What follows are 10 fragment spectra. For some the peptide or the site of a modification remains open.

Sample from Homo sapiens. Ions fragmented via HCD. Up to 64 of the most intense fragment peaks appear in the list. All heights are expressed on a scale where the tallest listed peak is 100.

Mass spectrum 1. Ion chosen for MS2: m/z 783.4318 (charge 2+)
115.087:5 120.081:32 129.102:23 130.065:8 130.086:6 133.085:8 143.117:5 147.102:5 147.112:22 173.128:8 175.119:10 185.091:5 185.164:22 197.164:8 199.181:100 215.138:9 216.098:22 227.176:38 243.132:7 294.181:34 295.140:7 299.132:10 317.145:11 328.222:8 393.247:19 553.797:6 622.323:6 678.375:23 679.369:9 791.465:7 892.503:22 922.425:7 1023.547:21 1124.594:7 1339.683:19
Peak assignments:
  147.112 y1
  294.181 y2
  393.247 y3
  678.375 y6
  791.465 y7
  892.503 y8
  1023.547 y9
  1124.594 y10
  1339.683 y12
  227.176 b2
  328.222 b3
  129.102 y1-18
  130.086 y1-17
  553.797 y10-18(2+)
  199.181 a2
  215.138 internal-IT
  216.098 internal-TN
  299.132 internal-TNT-18
  317.145 internal-TNT
  120.081 F immonium
Suggested sequence: IITNTMTLGDIVFK
Match probability: 99%
Modified residues: none
Monoisotopic mass: 1564.8535 Da
Explained intensity: 79%
Bond coverage: 10 of 13
Taxon: Homo sapiens

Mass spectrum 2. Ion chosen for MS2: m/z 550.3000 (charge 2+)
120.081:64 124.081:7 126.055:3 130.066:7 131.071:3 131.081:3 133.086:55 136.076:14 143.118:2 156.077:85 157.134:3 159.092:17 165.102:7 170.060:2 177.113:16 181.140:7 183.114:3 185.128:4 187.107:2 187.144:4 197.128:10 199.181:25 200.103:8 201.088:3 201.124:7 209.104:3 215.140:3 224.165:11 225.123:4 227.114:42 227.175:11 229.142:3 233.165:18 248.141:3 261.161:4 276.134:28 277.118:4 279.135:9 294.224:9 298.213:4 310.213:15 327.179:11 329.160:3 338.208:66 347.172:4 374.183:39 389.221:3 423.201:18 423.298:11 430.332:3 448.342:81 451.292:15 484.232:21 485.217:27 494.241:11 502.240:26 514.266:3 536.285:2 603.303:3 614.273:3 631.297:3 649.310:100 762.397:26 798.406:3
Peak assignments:
  156.077 y1
  227.114 y2
  374.183 y3
  502.240 y4
  649.310 y5
  762.397 y6
  225.123 b2
  338.208 b3
  451.292 b4
  209.104 y2-18
  484.232 y4-18
  485.217 y4-17
  197.128 a2
  310.213 a3
  423.298 a4
  199.181 internal-LL-28
  227.175 internal-LL
  233.165 internal-LF-28
  248.141 internal-FQ-28
  261.161 internal-LF
  276.134 internal-FQ
  347.172 internal-QFA
  389.221 internal-LFQ
  423.201 internal-FQF
  494.241 internal-FQFA
  536.285 internal-LFQF
  120.081 F immonium
Suggested sequence: [-17.0265]-QLLLFQFAH
Match probability: 90%
Modified residues: cyclisation to pyroglutamate on the N-terminus
Monoisotopic mass: 1098.5862 Da
Explained intensity: 67%
Bond coverage: 7 of 8
Taxon: Homo sapiens

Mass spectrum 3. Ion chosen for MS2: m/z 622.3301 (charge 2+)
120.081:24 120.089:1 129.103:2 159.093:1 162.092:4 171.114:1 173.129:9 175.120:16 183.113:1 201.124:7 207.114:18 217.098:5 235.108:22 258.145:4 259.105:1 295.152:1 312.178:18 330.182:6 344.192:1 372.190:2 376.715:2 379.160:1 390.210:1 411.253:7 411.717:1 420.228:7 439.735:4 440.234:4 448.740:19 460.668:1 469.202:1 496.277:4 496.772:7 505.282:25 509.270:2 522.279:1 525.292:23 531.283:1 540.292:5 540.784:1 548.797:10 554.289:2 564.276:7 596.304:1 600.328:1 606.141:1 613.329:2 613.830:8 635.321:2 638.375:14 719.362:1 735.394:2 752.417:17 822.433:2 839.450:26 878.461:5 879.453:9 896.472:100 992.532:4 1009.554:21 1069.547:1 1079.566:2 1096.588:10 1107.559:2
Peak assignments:
  175.120 y1
  312.178 y2
  525.292 y4
  638.375 y5
  752.417 y6
  376.715 y6(2+)
  839.450 y7
  420.228 y7(2+)
  896.472 y8
  448.740 y8(2+)
  1009.554 y9
  505.282 y9(2+)
  1096.588 y10
  548.797 y10(2+)
  235.108 b2
  1069.547 b10
  295.152 y2-17
  735.394 y6-17
  411.717 y7-17(2+)
  878.461 y8-18
  879.453 y8-17
  439.735 y8-18(2+)
  992.532 y9-17
  496.277 y9-18(2+)
  496.772 y9-17(2+)
  1079.566 y10-17
  217.098 b2-18
  330.182 b3-18
  207.114 a2
  613.329 precursor-18(2+)
  171.114 internal-IG
  173.129 internal-SI-28
  183.113 internal-SI-18
  201.124 internal-SI
  258.145 internal-SIG
  259.105 internal-GSN
  372.190 internal-IGSN
  120.081 F immonium
  440.234 y8-18(2+) iso1
Suggested sequence: FSIGSNLNVHR
Match probability: 99%
Modified residues: none
Monoisotopic mass: 1242.6469 Da
Explained intensity: 89%
Bond coverage: 9 of 10
Taxon: Homo sapiens

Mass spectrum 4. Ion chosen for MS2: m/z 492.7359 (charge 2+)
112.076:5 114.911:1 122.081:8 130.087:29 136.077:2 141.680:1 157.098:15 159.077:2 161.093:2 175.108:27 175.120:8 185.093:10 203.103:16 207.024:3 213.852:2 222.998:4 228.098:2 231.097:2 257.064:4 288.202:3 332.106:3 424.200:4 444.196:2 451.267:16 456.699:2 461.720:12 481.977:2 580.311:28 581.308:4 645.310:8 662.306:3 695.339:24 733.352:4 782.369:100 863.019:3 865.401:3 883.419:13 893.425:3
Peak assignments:
  175.120 y1
  288.202 y2
  451.267 y3
  580.311 y4
  695.339 y5
  782.369 y6
  883.419 y7
  203.103 b2
  865.401 y7-18
  185.093 b2-18
  175.108 a2
  136.077 Y immonium
Suggested sequence: TTSDEYLR
Match probability: 99%
Modified residues: none
Monoisotopic mass: 983.4560 Da
Explained intensity: 66%
Bond coverage: 7 of 7
Taxon: Homo sapiens

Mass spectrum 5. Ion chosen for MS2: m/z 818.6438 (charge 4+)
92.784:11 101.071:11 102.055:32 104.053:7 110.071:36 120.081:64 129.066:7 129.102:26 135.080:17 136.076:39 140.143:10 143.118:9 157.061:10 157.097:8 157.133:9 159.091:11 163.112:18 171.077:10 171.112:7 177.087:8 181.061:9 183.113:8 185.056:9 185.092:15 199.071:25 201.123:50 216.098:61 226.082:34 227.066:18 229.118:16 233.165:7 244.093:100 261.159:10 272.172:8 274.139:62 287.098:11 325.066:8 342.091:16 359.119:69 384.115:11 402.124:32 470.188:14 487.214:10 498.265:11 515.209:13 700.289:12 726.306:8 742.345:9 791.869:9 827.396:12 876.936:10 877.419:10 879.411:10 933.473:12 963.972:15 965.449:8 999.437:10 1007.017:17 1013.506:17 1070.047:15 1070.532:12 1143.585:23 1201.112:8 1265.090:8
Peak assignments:
  177.087 y2
  274.139 y3
  700.289 y7
  999.437 y10
  963.972 y19(2+)
  1013.506 y20(2+)
  1070.047 y21(2+)
  1143.585 y22(2+)
  244.093 b2
  359.119 b3
  226.082 b2-18
  227.066 b2-17
  342.091 b3-17
  216.098 a2
  143.118 internal-VA-28
  157.097 internal-PS-28
  171.112 internal-VA
  185.092 internal-PS
  201.123 internal-DL-28
  229.118 internal-DL
  233.165 internal-IF-28
  261.159 internal-IF
  287.098 internal-N[+0.9840]GN
  402.124 internal-N[+0.9840]GND
  102.055 E immonium
  110.071 H immonium
  120.081 F immonium
Suggested sequence: NEDLN[+0.9840]GNDIFLVAVHELGHALGLEHSSDPSA
Match probability: 70%
Other candidates: NEDLNGN[+0.9840]DIFLVAVHELGHALGLEHSSDPSA (15%); something unlisted (15%)
Same sequence; the site is what is uncertain.
Taxon: Homo sapiens

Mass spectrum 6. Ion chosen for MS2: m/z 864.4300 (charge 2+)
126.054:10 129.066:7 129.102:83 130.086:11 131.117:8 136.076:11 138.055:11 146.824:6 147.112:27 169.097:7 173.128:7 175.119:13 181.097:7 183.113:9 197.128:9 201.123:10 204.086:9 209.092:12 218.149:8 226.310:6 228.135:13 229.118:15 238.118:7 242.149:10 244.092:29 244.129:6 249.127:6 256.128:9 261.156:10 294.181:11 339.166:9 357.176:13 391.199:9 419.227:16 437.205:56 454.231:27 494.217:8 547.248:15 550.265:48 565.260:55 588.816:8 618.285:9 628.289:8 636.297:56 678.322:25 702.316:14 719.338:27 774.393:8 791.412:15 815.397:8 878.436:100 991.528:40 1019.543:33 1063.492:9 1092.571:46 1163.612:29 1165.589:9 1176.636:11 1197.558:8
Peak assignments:
  147.112 y1
  261.156 y2
  419.227 y4
  550.265 y5
  678.322 y6
  791.412 y7
  878.436 y8
  991.528 y9
  1092.571 y10
  1163.612 y11
  209.092 b2
  437.205 b4
  565.260 b5
  636.297 b6
  129.102 y1-18
  130.086 y1-17
  244.129 y2-17
  774.393 y7-17
  547.248 b5-18
  618.285 b6-18
  719.338 b7-18
  181.097 a2
  294.181 a3
  173.128 internal-IS-28
  183.113 internal-IS-18
  201.123 internal-IS
  229.118 internal-LD
  242.149 internal-LQ
  244.092 internal-DQ
  357.176 internal-LDQ
  454.231 internal-PLDQ
Suggested sequence: [-17.0265]-QPLDQATISLQMGTNK
Match probability: 90%
Modified residues: cyclisation to pyroglutamate on the N-terminus
Monoisotopic mass: 1726.8560 Da
Explained intensity: 75%
Bond coverage: 12 of 15
Taxon: Homo sapiens

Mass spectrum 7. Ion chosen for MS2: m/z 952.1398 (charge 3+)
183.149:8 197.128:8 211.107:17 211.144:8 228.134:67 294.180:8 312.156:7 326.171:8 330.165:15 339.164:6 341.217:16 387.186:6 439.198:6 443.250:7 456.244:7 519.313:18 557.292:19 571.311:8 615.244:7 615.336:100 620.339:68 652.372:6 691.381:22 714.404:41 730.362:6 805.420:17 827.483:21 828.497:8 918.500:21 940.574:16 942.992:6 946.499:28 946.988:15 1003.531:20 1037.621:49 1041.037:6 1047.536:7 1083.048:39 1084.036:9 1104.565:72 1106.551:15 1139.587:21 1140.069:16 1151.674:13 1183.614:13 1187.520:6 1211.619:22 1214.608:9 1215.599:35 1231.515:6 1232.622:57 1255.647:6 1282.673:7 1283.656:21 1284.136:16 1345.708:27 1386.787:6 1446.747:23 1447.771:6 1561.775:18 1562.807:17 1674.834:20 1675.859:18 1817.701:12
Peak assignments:
  294.180 y2
  620.339 y5
  691.381 y6
  805.420 y7
  918.500 y8
  1047.536 y9
  1104.565 y10
  1232.622 y11
  1345.708 y12
  1446.747 y13
  1561.775 y14
  1214.608 y11-18
  1215.599 y11-17
  942.992 y17-17(2+)
  312.156 internal-LDT-18
  330.165 internal-LDT
  341.217 internal-VQL
  443.250 internal-LDTI
  456.244 internal-VQLD
Suggested sequence: [-17.0265]-QADEEQLRVQLDTIQGELNAPTQFK
Match probability: 90%
Modified residues: cyclisation to pyroglutamate on the N-terminus
Monoisotopic mass: 2853.4145 Da
Explained intensity: 36%
Bond coverage: 11 of 24
Taxon: Homo sapiens

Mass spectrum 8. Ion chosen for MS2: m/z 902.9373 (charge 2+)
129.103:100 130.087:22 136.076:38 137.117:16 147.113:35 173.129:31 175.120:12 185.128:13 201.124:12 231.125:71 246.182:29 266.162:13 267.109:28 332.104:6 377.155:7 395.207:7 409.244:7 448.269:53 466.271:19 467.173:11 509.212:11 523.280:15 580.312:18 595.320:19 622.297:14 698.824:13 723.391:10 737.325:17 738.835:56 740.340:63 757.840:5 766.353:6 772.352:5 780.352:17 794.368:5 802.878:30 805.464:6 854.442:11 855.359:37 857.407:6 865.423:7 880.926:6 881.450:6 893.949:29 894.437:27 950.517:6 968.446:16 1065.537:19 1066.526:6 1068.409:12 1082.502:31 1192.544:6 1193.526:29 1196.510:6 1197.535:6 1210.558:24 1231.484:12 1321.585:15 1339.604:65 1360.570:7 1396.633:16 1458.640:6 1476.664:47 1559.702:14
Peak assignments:
  147.113 y1
  246.182 y2
  409.244 y3
  523.280 y5
  580.312 y6
  740.340 y7
  855.359 y8
  968.446 y9
  1082.502 y10
  1210.558 y11
  1476.664 y13
  738.835 y13(2+)
  802.878 y14(2+)
  201.124 b2
  466.271 b4
  595.320 b5
  723.391 b6
  950.517 b8
  1065.537 b9
  1339.604 b12
  1396.633 b13
  698.824 b13(2+)
  1559.702 b14
  780.352 b14(2+)
  129.103 y1-18
  130.087 y1-17
  1192.544 y11-18
  1193.526 y11-17
  1458.640 y13-18
  794.368 y14-17(2+)
  448.269 b4-18
  1321.585 b12-18
  173.129 a2
  894.437 precursor-17(2+)
  266.162 internal-KH
  267.109 internal-HE
  332.104 internal-C[+57.0215]GGG
  395.207 internal-KHE
  509.212 internal-HEQN
  136.076 Y immonium
Suggested sequence: TVKHEQNIDC[+57.0215]GGGYVK
Match probability: 99%
Modified residues: carbamidomethylation on C10
Monoisotopic mass: 1803.8574 Da
Explained intensity: 77%
Bond coverage: 14 of 15
Taxon: Homo sapiens

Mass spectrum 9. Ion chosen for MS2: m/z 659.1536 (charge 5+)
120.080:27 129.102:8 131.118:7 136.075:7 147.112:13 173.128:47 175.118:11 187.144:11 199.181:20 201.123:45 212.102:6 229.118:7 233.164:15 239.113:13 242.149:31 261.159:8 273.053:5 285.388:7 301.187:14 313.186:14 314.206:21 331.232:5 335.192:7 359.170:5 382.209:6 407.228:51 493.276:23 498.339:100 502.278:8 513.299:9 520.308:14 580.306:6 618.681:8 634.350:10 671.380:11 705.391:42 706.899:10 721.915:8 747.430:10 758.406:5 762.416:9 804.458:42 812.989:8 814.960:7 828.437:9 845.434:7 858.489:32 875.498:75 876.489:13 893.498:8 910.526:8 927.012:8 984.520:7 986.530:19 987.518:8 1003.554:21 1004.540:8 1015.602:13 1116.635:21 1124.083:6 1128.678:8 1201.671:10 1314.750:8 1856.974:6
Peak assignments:
  147.112 y1
  407.228 y3
  520.308 y4
  634.350 y5
  705.391 y6
  804.458 y7
  875.498 y8
  1003.554 y9
  502.278 y9(2+)
  1116.635 y10
  129.102 y1-18
  986.530 y9-17
  242.149 internal-AVA
  313.186 internal-LQA
  314.206 internal-SLL
  136.075 Y immonium
Suggested sequence: [+43.0058]-GDPRTEWQLNAHRDKKSLLQAVANLPYK
Match probability: 90%
Modified residues: carbamylation on the N-terminus
Monoisotopic mass: 3290.7272 Da
Explained intensity: 38%
Bond coverage: 9 of 27
Taxon: Homo sapiens

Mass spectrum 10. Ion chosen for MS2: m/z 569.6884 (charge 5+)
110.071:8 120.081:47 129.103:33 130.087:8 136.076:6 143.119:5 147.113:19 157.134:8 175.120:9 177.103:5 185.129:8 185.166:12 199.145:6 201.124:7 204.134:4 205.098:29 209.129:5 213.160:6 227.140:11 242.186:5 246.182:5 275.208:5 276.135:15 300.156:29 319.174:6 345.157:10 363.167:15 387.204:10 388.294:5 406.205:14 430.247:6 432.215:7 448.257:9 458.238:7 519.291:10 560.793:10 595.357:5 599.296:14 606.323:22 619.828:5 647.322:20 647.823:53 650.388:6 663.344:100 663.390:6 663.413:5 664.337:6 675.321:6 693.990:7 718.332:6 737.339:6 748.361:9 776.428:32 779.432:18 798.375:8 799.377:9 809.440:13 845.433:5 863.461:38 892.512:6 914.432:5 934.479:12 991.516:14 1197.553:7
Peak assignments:
  175.120 y1
  319.174 y3
  406.205 y4
  519.291 y5
  606.323 y6
  663.344 y7
  776.428 y8
  863.461 y9
  991.516 y11
  560.793 y12-18(2+)
  276.135 internal-FGA
  363.167 internal-FGAS
  120.081 F immonium
  136.076 Y immonium
Suggested sequence: [+43.0058]-EGTYVSPFKDVRQRFGASLGSLSSGR
Match probability: 90%
Modified residues: carbamylation on the N-terminus
Monoisotopic mass: 2843.4315 Da
Explained intensity: 40%
Bond coverage: 9 of 25
Taxon: Homo sapiens